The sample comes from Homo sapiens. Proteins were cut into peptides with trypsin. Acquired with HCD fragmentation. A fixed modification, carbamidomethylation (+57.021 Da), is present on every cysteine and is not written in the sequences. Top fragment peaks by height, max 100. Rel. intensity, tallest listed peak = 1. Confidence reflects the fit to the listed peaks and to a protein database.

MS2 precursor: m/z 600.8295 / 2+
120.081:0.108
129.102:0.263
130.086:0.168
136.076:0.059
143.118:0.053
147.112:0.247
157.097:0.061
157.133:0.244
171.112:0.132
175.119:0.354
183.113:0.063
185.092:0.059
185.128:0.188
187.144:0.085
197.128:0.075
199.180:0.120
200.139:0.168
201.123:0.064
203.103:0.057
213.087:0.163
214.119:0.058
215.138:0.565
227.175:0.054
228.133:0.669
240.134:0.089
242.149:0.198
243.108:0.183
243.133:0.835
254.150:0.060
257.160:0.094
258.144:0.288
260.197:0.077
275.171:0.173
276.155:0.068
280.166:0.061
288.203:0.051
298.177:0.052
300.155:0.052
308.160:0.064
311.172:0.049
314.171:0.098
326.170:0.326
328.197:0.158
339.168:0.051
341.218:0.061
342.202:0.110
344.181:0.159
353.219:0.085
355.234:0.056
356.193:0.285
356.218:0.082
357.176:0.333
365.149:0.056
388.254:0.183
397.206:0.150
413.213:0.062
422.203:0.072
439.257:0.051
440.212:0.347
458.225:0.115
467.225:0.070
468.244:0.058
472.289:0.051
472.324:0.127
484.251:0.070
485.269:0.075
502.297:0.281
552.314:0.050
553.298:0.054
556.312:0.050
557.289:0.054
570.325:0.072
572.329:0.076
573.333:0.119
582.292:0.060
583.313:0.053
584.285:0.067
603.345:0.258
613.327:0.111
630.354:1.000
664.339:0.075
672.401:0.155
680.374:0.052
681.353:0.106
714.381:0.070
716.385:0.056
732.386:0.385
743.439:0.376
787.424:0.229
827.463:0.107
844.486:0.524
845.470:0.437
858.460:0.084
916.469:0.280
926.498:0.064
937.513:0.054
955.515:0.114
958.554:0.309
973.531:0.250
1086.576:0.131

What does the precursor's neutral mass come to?
Using (m/z − 1.00728) × 2, the mass is 1199.644 Da.

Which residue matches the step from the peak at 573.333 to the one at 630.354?
Gap: 57.021 | Match: glycine (G) | Residue mass: 57.021

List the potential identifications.
(carb)-ALETIGANLQK, probability 0.90

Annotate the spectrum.
y1-H2O at 129.102; y1-NH3 at 130.086; y1 at 147.112; a2 at 200.139; b2 at 228.133; int(IGA) at 242.149; int(GAN) at 243.108; y2-H2O at 257.160; y2-NH3 at 258.144; y2 at 275.171; int(LET-H2O) at 326.170; b3-H2O at 339.168; int(LET) at 344.181; int(NLQ) at 356.193; b3 at 357.176; y3 at 388.254; b4-H2O at 440.212; b4 at 458.225; y4-NH3 at 485.269; y4 at 502.297; b5-H2O at 553.298; y5-NH3 at 556.312; y5 at 573.333; y6-NH3 at 613.327; y6 at 630.354; b7-H2O at 681.353; y7 at 743.439; y8-NH3 at 827.463; y8 at 844.486; b9 at 926.498; y9-H2O at 955.515; y9 at 973.531

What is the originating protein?
Regulatory-associated protein of mTOR (RPTOR, Q8N122), residues 98 to 108.

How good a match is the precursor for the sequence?
Against the calculated m/z of 600.8328, the error is -5.5 ppm.

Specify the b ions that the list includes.
b2, b3, b4 and b9.

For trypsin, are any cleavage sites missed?
None.